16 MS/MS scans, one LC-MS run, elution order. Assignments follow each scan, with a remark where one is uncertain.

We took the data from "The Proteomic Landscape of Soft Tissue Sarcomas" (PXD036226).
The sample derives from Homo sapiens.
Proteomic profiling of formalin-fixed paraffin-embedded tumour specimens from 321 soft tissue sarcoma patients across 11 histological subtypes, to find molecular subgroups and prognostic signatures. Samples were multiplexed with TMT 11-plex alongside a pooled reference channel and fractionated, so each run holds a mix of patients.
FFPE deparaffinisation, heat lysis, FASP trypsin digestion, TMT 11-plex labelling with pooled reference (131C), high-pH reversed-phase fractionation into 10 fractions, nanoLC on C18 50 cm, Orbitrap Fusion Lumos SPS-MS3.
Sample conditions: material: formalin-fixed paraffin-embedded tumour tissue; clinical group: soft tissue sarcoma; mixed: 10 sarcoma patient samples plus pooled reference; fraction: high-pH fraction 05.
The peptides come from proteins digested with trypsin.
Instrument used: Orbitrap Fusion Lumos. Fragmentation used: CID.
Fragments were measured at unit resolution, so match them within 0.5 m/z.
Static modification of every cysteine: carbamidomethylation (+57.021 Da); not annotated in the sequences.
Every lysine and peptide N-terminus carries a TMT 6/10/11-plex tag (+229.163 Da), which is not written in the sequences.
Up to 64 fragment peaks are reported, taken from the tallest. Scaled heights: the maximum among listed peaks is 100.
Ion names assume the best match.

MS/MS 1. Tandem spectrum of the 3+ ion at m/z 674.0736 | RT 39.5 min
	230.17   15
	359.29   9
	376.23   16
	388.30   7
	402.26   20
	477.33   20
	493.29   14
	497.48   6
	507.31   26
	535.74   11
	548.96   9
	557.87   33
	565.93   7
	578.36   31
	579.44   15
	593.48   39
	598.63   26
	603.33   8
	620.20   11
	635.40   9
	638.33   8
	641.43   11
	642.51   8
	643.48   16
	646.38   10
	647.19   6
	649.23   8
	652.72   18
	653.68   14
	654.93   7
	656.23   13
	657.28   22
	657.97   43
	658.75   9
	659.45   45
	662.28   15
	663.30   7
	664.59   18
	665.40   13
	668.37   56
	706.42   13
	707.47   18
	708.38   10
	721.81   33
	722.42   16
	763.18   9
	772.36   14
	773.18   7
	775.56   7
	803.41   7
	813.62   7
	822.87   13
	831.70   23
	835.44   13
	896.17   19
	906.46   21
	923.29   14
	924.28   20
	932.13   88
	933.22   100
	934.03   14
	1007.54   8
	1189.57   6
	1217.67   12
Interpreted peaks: 359.29 b1, 376.23 y1, 402.26 b3(2+), 477.33 y2, 507.31 b5(2+), 557.87 b6(2+), 578.36 y3, 579.44 y3 13C, 593.48 b7(2+), 657.97 b8(2+), 668.37 precursor-H2O(3+), 706.42 y4, 721.81 b9(2+), 772.36 b10(2+), 775.56 a3, 803.41 b3, 831.70 y11(2+), 835.44 y5, 906.46 y6, 1007.54 y7, 1217.67 y9
Best match: ESKPLTAQ(+0.98)QTTK 65%; ESKPLTAQQ(+0.98)TTK 30%

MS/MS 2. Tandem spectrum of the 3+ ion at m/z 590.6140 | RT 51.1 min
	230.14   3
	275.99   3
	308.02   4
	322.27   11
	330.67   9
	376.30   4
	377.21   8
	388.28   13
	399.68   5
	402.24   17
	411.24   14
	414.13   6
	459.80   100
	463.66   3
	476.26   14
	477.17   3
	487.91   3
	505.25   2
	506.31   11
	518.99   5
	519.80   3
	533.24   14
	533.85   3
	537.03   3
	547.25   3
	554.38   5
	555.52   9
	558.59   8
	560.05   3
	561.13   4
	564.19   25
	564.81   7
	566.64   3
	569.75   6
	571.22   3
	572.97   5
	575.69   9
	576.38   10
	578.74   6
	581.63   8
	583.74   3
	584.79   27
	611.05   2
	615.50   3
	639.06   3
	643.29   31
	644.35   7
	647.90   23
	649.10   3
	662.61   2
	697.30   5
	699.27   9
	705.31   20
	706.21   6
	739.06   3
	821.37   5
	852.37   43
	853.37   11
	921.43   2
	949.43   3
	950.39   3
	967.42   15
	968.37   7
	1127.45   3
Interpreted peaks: 322.27 b3(2+), 377.21 y3 or b1, 402.24 b4(2+), 459.80 b5(2+), 476.26 y4, 477.17 y4 13C, 506.31 b2, 533.24 b6(2+), 564.19 y9(2+), 584.79 precursor-H2O(3+), 643.29 b3, 644.35 b3 13C, 647.90 b8(2+), 705.31 y6, 706.21 y6 13C, 852.37 y7, 853.37 y7 13C, 949.43 y8-H2O, 967.42 y8, 968.37 y8 13C, 1127.45 y9
Best match: FEHCN(+0.98)FNDVTTR 98%
Modifications: deamidation on N5

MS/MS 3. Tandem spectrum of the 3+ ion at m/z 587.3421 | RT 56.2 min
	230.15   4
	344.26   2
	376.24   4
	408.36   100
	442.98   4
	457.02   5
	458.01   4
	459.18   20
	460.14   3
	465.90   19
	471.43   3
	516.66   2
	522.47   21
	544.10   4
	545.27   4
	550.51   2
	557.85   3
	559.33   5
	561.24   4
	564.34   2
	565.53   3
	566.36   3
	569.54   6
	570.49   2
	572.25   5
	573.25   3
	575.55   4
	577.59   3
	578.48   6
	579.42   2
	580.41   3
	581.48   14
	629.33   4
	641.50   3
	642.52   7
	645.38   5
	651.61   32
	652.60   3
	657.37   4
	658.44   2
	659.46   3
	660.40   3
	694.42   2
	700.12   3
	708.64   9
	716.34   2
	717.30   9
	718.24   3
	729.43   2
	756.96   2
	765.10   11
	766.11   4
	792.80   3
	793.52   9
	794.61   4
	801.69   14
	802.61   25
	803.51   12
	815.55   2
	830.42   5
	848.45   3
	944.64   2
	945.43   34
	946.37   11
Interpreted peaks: 344.26 b1, 408.36 y5(2+), 459.18 b2, 460.14 b2 13C, 465.90 y6(2+), 522.47 y7(2+), 581.48 precursor-H2O(3+), 651.61 y9(2+), 708.64 b8(2+), 717.30 b4, 718.24 b4 13C, 765.10 b9(2+), 793.52 b10(2+), 815.55 y5, 830.42 b5, 945.43 b6, 946.37 b6 13C
Best match: NDEELN(+0.98)KLLGR 99%
Modifications: deamidation on N6

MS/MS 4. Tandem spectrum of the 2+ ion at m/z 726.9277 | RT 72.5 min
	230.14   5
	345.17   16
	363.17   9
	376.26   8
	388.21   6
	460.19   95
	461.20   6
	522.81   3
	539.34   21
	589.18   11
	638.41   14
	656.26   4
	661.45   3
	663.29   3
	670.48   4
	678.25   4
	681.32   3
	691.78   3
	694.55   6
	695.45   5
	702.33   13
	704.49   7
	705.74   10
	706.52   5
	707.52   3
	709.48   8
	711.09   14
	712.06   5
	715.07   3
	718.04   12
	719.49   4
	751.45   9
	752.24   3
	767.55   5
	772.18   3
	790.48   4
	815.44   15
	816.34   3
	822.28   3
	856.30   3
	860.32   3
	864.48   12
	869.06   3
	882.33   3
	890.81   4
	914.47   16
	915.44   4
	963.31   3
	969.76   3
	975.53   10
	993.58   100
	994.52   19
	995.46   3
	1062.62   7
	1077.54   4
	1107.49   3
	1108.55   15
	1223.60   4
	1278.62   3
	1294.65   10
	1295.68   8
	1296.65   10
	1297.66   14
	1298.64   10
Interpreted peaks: 345.17 b1, 376.26 y1, 460.19 b2, 461.20 b2 13C, 539.34 y2, 589.18 b3, 638.41 y3, 702.33 b4, 718.04 precursor-H2O(2+), 751.45 y4, 815.44 b5, 816.34 b5 13C, 864.48 y5, 914.47 b6, 915.44 b6 13C, 975.53 y6-H2O, 993.58 y6, 994.52 y6 13C, 1077.54 b7, 1108.55 y7
Best match: DN(+0.98)ELLVYK 99%
Modifications: deamidation on N2

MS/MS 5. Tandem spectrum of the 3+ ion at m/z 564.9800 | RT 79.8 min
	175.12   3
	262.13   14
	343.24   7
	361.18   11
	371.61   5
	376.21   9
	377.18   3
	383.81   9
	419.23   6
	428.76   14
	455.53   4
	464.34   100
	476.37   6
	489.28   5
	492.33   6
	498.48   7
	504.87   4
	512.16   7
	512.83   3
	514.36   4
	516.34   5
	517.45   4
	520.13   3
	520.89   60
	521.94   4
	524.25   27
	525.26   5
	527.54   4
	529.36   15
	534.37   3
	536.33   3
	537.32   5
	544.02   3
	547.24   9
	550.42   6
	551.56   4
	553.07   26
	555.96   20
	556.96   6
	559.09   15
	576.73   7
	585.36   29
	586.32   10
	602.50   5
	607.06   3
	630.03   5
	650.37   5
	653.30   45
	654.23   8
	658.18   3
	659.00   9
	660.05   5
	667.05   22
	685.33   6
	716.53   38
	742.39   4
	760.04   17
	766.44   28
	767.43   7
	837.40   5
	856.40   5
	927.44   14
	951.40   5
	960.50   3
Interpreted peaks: 175.12 y1, 262.13 y2, 361.18 y3, 383.81 y6(2+), 419.23 y7(2+), 428.76 b6(2+), 464.34 b7(2+), 476.37 y8(2+), 504.87 y9(2+), 520.89 b8(2+), 524.25 y4, 525.26 y4 13C, 559.09 precursor-H2O(3+), 585.36 b9(2+), 653.30 y5, 654.23 y5 13C, 659.00 y12-H2O(2+), 667.05 b10(2+), 685.33 b4, 716.53 b11(2+), 742.39 b5, 760.04 b12(2+), 766.44 y6, 767.43 y6 13C, 837.40 y7, 856.40 b6, 927.44 b7, 951.40 y8
Best match: Q(+0.98)INVGNALEYVSR 55%; QIN(+0.98)VGNALEYVSR 40%

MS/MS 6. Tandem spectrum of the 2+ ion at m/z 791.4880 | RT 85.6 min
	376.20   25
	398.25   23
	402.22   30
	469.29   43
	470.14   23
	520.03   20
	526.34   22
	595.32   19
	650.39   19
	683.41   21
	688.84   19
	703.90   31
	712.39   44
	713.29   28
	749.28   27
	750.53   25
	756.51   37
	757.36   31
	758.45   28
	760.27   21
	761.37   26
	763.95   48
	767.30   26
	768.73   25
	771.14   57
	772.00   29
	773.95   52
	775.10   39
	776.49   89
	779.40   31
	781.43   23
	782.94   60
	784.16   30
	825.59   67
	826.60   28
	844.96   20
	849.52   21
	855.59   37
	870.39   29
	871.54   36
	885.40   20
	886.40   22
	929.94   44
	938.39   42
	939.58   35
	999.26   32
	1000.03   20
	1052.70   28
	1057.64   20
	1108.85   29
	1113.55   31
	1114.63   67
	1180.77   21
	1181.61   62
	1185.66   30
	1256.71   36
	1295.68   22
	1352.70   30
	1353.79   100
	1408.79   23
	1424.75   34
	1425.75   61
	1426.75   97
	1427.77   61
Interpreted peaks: 398.25 b2, 402.22 y3, 469.29 b3, 526.34 b4, 595.32 b5-H2O, 712.39 b6, 825.59 b7, 826.60 b7 13C, 870.39 y7, 938.39 b8, 1113.55 y10, 1180.77 b10
Best match: PAAGSVILLENLR 99%
Modifications: only the fixed ones

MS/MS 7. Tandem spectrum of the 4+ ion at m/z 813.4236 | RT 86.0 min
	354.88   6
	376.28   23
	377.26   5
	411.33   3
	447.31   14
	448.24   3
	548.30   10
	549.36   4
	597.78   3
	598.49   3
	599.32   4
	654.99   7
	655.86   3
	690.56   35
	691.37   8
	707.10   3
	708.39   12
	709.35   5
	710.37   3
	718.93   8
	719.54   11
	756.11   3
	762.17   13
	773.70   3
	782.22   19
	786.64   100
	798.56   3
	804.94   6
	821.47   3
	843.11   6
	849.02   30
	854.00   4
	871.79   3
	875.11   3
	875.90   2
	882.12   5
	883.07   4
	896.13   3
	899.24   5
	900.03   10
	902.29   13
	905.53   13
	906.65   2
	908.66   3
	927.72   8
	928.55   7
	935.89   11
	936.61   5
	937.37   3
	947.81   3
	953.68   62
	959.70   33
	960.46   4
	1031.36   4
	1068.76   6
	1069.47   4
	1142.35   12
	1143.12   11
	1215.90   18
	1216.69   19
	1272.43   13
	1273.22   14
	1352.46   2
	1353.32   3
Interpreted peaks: 354.88 y4(2+), 376.28 y1, 377.26 y1 13C, 411.33 y5(2+), 447.31 y2, 448.24 y2 13C, 548.30 y3, 549.36 y3 13C, 597.78 b10(2+), 654.99 b11(2+), 690.56 b12(2+), 708.39 y4, 709.35 y4 13C, 718.93 b13(2+), 821.47 y5, 875.11 b16(2+), 905.53 b7, 906.65 b7 13C, 936.61 y15(2+), 1068.76 b20(2+), 1142.35 b21(2+), 1215.90 b22(2+), 1272.43 b23(2+)
Best match: HTGPGILSMANAGPNTN(+0.98)GSQFFICTAK 60%; HTGPGILSMANAGPNTNGSQ(+0.98)FFICTAK 30%; HTGPGILSMANAGPN(+0.98)TNGSQFFICTAK 5%

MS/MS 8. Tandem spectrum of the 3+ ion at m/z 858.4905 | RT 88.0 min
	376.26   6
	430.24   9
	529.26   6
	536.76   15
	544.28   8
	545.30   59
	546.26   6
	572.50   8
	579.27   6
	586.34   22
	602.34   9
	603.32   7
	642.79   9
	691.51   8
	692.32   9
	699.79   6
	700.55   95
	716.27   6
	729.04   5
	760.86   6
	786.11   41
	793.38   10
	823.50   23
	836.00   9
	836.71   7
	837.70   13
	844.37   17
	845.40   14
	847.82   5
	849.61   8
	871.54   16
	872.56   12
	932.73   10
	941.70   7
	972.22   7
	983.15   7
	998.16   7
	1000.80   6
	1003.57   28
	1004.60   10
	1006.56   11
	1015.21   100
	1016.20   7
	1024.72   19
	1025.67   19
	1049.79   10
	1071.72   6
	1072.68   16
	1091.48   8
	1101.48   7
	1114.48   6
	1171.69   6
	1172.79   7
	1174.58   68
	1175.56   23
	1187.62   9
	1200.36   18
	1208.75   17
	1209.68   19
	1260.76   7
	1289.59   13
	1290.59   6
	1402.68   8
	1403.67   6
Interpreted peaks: 430.24 b2, 536.76 b6(2+), 545.30 b3, 546.26 b3 13C, 579.27 y4, 586.34 b7(2+), 602.34 b4, 642.79 b8(2+), 691.51 b9-H2O(2+), 692.32 y5, 700.55 b9(2+), 729.04 b10(2+), 786.11 b11(2+), 793.38 y6, 932.73 b14-H2O(2+), 998.16 b15(2+), 1003.57 y8, 1004.60 y8 13C, 1006.56 y16-NH3(2+) or y16-H2O(2+), 1015.21 y16(2+), 1071.72 b16(2+), 1072.68 b6, 1171.69 b7, 1174.58 y10, 1175.56 y10 13C, 1200.36 b18(2+), 1289.59 y11, 1290.59 y11 13C, 1402.68 y12, 1403.67 y12 13C
Best match: AEN(+0.98)GKLVIN(+0.98)GNPITIFQER 95%
Modifications: deamidation on N3 and deamidation on N9

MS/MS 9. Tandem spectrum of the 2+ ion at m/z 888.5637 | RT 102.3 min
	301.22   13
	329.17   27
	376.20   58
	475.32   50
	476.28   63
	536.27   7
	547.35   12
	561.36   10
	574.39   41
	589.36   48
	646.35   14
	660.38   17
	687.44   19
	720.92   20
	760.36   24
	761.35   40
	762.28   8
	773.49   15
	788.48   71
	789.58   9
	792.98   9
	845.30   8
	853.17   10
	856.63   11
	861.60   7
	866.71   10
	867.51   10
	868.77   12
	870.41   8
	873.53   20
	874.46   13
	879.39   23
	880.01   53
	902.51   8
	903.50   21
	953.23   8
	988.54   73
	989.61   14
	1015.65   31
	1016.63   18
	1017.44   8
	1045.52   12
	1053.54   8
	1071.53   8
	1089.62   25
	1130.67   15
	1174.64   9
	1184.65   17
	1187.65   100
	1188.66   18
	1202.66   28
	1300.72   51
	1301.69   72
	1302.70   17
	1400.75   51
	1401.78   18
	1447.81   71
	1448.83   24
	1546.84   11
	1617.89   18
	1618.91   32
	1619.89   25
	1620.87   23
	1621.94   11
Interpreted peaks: 301.22 a1, 329.17 b1, 376.20 y1, 475.32 y2, 476.28 b2, 561.36 a3, 574.39 y3, 589.36 b3, 646.35 b4, 687.44 y4, 760.36 b5, 788.48 y5, 789.58 y5 13C, 873.53 b6, 874.46 b6 13C, 879.39 precursor-H2O(2+), 903.50 y6, 988.54 b7, 989.61 b7 13C, 1016.63 y7, 1017.44 y7 13C, 1071.53 b8-H2O, 1089.62 b8, 1130.67 y8, 1174.64 a9, 1184.65 b9-H2O, 1187.65 y9, 1188.66 y9 13C, 1202.66 b9, 1300.72 y10, 1301.69 b10, 1302.70 b10 13C, 1400.75 b11, 1401.78 b11 13C, 1447.81 y11, 1448.83 y11 13C
Best match: VFIGNLN(+0.98)TLVVK 80%; VFIGN(+0.98)LNTLVVK 20%

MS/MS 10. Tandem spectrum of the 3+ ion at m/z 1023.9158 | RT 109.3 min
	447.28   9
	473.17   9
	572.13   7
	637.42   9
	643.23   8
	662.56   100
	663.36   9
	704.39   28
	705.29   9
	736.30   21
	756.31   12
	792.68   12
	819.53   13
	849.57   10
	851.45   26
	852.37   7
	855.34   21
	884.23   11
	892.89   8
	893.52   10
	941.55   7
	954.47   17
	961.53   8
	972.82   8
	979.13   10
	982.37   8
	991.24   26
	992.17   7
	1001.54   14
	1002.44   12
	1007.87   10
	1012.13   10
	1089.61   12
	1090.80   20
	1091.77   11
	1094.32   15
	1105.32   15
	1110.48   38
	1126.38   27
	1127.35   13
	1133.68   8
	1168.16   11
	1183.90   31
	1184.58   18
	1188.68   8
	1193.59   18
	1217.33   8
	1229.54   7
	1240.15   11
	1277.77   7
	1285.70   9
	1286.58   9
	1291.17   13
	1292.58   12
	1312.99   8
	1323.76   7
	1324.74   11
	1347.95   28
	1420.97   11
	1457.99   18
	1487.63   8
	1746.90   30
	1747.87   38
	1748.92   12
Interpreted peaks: 447.28 y2, 637.42 b3, 643.23 y10(2+), 662.56 b7(2+), 704.39 y4, 705.29 y4 13C, 736.30 b4 or b8(2+), 792.68 b9(2+), 819.53 y5, 849.57 b10(2+), 851.45 b5, 852.37 b5 13C, 941.55 b12(2+), 991.24 b13(2+), 1001.54 y7-NH3, 1089.61 y8, 1090.80 b15(2+), 1110.48 y16(2+), 1126.38 b16(2+), 1183.90 b17(2+), 1188.68 y9, 1217.33 y18(2+), 1285.70 y10, 1291.17 y19(2+), 1323.76 b7, 1347.95 b20(2+), 1746.90 y14, 1747.87 y14 13C
Best match: FLFVDKN(+0.98)FINSPVAQADWAAK 98%
Modifications: deamidation on N7

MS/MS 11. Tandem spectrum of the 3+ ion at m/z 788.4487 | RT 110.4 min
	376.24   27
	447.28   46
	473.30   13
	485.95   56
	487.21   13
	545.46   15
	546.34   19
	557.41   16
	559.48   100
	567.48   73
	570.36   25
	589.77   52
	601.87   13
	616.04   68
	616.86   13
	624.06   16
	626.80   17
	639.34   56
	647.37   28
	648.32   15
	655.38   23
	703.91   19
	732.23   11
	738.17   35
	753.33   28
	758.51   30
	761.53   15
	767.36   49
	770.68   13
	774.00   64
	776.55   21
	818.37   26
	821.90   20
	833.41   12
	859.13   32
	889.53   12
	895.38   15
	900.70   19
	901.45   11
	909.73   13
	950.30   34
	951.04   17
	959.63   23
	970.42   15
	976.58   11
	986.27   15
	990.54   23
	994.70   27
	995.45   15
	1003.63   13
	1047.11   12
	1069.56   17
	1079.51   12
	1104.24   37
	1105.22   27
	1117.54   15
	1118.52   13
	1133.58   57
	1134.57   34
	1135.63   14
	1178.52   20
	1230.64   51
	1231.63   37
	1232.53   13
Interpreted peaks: 376.24 y1, 447.28 y2, 485.95 b6(2+), 546.34 y3, 557.41 b3, 559.48 b7(2+), 567.48 y8(2+), 616.04 b8(2+), 624.06 y9(2+), 647.37 y4, 648.32 y4 13C, 655.38 b9-H2O(2+), 738.17 b10(2+), 776.55 y5, 833.41 b5, 859.13 b12(2+), 889.53 y6, 909.73 b13(2+), 970.42 b6, 994.70 b15(2+), 1117.54 b7, 1118.52 b7 13C, 1133.58 y8, 1134.57 y8 13C, 1230.64 b8, 1231.63 b8 13C
Best match: VLDFEHFLPM(+15.99)LQ(+0.98)TVAK 80%; VLDFEHFLP(+15.99)MLQ(+0.98)TVAK 20%

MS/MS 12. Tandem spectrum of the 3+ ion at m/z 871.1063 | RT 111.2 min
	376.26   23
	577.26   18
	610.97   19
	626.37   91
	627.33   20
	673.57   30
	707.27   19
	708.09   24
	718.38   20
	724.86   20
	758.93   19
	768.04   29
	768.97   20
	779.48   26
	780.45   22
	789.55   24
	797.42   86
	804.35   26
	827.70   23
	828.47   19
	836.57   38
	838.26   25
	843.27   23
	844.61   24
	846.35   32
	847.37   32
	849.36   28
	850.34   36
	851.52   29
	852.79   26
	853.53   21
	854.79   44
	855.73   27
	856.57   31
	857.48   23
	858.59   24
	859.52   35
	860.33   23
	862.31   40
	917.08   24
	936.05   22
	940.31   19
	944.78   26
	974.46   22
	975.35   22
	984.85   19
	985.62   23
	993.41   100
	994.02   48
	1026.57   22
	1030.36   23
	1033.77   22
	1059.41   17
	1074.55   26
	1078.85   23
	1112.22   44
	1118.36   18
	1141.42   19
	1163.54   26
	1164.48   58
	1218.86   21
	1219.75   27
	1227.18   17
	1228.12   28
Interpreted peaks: 376.26 y1, 610.97 y8(2+), 626.37 y3, 627.33 y3 13C, 724.86 y10(2+), 779.48 b5, 789.55 y11(2+), 850.34 b6, 917.08 y14(2+), 936.05 b15(2+), 974.46 y15(2+), 993.41 b16(2+), 1141.42 y18(2+), 1163.54 b9
Best match: TAFDDAIAELDTLNEDSYK, carrying a sodium ion in place of a proton (+21.982 Da) at an undetermined site 40%

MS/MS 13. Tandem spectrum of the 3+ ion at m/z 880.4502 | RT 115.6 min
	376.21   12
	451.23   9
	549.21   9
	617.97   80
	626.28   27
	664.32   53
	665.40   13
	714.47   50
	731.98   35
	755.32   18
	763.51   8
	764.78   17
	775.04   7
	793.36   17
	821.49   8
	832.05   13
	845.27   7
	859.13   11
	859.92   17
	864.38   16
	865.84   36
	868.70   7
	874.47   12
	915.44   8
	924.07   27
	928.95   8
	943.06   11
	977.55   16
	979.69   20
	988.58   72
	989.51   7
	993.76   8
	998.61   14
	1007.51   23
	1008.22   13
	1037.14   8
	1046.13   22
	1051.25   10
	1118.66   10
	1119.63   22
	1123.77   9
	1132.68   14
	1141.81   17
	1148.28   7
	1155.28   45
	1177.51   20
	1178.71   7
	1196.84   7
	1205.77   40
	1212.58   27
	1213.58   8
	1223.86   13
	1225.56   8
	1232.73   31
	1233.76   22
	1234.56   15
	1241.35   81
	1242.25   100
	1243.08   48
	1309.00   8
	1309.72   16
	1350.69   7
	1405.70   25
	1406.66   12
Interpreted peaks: none made
Best match: not identified

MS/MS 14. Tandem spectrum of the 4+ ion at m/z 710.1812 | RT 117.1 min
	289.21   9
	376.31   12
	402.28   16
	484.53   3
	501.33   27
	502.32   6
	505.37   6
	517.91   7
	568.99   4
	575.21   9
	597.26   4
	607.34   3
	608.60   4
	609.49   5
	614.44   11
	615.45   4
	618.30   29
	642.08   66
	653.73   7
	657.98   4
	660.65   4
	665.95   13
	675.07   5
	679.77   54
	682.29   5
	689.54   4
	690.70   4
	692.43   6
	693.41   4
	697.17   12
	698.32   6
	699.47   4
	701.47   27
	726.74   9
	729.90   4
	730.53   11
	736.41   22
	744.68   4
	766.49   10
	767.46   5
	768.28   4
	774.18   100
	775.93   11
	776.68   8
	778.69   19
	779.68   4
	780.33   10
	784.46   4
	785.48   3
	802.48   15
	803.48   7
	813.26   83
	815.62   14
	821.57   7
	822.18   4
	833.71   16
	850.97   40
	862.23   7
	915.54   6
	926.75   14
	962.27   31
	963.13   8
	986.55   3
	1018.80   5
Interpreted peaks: none made
Best match: unassigned

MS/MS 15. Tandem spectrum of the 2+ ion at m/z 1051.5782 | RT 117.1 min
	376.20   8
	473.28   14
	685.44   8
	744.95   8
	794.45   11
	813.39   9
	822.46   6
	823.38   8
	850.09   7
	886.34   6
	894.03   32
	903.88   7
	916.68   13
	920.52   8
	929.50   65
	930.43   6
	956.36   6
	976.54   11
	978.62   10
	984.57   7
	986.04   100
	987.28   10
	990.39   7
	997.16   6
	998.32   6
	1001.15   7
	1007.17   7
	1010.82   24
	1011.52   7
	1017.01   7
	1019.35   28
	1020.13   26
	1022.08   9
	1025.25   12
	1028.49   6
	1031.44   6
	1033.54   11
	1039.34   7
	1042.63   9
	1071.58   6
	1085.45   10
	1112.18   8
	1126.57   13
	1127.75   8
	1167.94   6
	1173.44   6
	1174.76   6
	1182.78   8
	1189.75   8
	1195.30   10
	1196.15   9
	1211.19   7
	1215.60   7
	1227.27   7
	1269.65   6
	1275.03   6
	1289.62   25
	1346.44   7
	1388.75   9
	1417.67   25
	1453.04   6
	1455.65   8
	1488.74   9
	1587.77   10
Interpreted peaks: 685.44 y7, 813.39 y9, 956.36 b7, 976.54 y10, 1042.63 precursor-H2O(2+), 1126.57 b9, 1127.75 b9 13C, 1289.62 b10, 1417.67 b12, 1488.74 b13, 1587.77 b14
Best match: SINPDEAVAYGAAVQAAIL 90%
Modifications: only the fixed ones

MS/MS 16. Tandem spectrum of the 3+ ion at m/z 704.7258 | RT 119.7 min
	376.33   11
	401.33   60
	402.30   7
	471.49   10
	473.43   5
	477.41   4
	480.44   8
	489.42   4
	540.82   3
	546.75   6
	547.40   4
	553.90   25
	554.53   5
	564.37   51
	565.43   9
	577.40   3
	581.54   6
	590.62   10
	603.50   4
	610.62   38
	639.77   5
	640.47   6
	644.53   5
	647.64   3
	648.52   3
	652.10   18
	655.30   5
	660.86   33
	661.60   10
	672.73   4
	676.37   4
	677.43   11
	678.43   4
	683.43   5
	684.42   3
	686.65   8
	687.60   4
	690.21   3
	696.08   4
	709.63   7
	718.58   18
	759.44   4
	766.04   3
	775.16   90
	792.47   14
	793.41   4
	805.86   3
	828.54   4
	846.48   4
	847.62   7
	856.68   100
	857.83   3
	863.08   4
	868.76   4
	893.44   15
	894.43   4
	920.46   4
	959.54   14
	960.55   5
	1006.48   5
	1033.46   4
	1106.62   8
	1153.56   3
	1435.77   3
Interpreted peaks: 401.33 y3, 402.30 y3 13C, 480.44 b7(2+), 547.40 y4-NH3, 553.90 b8(2+), 564.37 y4, 565.43 y4 13C, 577.40 y9(2+), 610.62 b9(2+), 644.53 b4, 652.10 b10-H2O(2+), 660.86 b10(2+), 677.43 y5, 678.43 y5 13C, 718.58 b11(2+), 759.44 b5, 775.16 b12(2+), 792.47 y6, 793.41 y6 13C, 828.54 b6-H2O, 846.48 b6, 856.68 b13(2+), 893.44 y7, 894.43 y7 13C, 959.54 b7, 960.55 b7 13C, 1006.48 y8, 1106.62 b8, 1153.56 y9, 1435.77 b11
Best match: STLIN(+0.98)SLFLTDLYPER 98%
Modifications: deamidation on N5